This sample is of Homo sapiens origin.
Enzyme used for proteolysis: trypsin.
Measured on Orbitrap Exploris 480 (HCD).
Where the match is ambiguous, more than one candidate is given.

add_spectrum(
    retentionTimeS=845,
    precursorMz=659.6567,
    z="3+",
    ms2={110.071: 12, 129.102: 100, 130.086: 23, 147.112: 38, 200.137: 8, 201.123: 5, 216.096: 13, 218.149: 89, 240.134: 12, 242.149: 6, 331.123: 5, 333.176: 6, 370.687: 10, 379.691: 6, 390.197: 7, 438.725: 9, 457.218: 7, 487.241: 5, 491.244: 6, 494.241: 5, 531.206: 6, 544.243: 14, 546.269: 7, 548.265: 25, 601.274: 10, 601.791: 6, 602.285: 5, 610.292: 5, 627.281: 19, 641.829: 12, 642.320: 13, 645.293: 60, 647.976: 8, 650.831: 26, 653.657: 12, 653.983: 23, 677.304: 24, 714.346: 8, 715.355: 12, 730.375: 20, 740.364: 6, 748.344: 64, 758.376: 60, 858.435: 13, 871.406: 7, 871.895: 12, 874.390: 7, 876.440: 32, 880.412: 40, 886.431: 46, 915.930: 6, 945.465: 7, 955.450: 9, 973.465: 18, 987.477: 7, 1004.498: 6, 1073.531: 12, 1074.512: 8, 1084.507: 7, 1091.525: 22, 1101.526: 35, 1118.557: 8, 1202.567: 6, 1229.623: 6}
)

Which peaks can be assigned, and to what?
[(129.102, "y1-H2O"), (130.086, "y1-NH3"), (147.112, "y1"), (200.137, "y2-H2O"), (201.123, "y2-NH3"), (216.096, "int. QS"), (218.149, "y2"), (242.149, "int. LQ"), (331.123, "int. GTGD"), (333.176, "y3"), (370.687, "b7-H2O^2+"), (379.691, "b7^2+"), (390.197, "y4"), (438.725, "y9^2+"), (457.218, "b4"), (487.241, "b9^2+"), (491.244, "y5"), (494.241, "y10-NH3^2+"), (544.243, "b5"), (546.269, "y11^2+"), (548.265, "y6"), (601.791, "y12-NH3^2+"), (610.292, "y12^2+"), (627.281, "b6-H2O"), (641.829, "b12-H2O^2+"), (642.320, "b12-NH3^2+"), (645.293, "b6"), (650.831, "b12^2+"), (653.657, "parent-H2O^3+"), (653.983, "parent-NH3^3+"), (677.304, "y7"), (715.355, "b13^2+"), (740.364, "b7-H2O"), (748.344, "y8"), (758.376, "b7"), (858.435, "y9-H2O"), (871.406, "b17-H2O^2+"), (871.895, "b17-NH3^2+"), (876.440, "y9"), (880.412, "b17^2+"), (886.431, "b8"), (915.930, "b18^2+"), (945.465, "a9"), (955.450, "b9-H2O"), (973.465, "b9"), (987.477, "y10-NH3"), (1004.498, "y10"), (1073.531, "a10"), (1074.512, "y11-NH3"), (1084.507, "b10-NH3"), (1091.525, "y11"), (1101.526, "b10"), (1202.567, "y12-NH3"), (1229.623, "b11")]

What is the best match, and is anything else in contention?
NRDASTLQSQKAEGTGDAK - confident, 98%

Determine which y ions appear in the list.
y1, y2, y3, y4, y5, y6, y7, y8, y9, y10, y11 and y12.

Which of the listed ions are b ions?
b4, b5, b6, b7, b8, b9, b10, b11, b12, b13, b17 and b18.

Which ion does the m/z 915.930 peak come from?
The identity of the m/z 915.930 peak is b18^2+: the first 18 residues (NRDASTLQSQKAEGTGDA), charge 2+.

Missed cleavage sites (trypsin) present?
The sequence shows 2: after R2 and K11.